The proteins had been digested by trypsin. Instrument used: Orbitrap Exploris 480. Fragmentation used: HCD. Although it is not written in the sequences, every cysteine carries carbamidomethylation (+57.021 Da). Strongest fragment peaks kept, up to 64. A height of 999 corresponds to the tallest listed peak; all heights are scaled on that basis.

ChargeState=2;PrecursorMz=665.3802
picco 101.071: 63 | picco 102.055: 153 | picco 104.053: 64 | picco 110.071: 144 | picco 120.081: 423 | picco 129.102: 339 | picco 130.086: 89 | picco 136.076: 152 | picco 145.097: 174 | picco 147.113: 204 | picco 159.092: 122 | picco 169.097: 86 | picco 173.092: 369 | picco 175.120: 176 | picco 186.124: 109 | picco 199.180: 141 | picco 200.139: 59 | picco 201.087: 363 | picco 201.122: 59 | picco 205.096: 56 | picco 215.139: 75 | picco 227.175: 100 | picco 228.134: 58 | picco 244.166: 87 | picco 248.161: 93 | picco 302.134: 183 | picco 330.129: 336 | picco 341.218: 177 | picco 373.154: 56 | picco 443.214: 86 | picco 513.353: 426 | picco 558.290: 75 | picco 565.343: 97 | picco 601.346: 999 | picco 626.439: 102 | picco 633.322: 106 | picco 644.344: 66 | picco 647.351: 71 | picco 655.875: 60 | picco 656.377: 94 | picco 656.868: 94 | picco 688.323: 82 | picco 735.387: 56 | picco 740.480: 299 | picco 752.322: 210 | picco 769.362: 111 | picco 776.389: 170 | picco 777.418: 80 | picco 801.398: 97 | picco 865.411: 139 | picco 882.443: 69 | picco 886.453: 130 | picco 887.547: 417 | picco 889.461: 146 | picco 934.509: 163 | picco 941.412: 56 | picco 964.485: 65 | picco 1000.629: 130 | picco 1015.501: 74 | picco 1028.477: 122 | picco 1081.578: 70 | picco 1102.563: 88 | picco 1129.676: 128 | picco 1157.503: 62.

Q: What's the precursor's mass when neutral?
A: The calculation (m/z − 1.00728) × 2 returns 1328.746 Da.

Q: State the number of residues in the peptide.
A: Residues: 11.

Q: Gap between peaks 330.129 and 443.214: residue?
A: The observed gap, 113.085, agrees with the residue mass of leucine or isoleucine (L/I), 113.084.

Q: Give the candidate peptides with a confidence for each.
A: AEELFNIPIRK (99%)

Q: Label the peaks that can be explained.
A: y1+ at 147.113, y4+ at 513.353, y5+ at 626.439, y6+ at 740.480, y7+ at 887.547, y8+ at 1000.629, y9+ at 1129.676, y9++ at 565.343, b2+ at 201.087, b3+ at 330.129, b4+ at 443.214, y1-H2O+ at 129.102, y1-NH3+ at 130.086, a2+ at 173.092, a3+ at 302.134, prec-H2O++ at 656.377, prec-NH3++ at 656.868, imm(E) at 102.055, imm(F) at 120.081

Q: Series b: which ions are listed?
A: b2, b3 and b4.

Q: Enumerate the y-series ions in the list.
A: y1, y4, y5, y6, y7, y8 and y9.

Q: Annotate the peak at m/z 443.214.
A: m/z 443.214 = b4+; the first 4 residues (AEEL), charge 1+.

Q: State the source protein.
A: Transposase (KHY35_24245, A0A943DW47, Bacteroides thetaiotaomicron), residues 110 to 120; number of other genes with the same peptide: 1.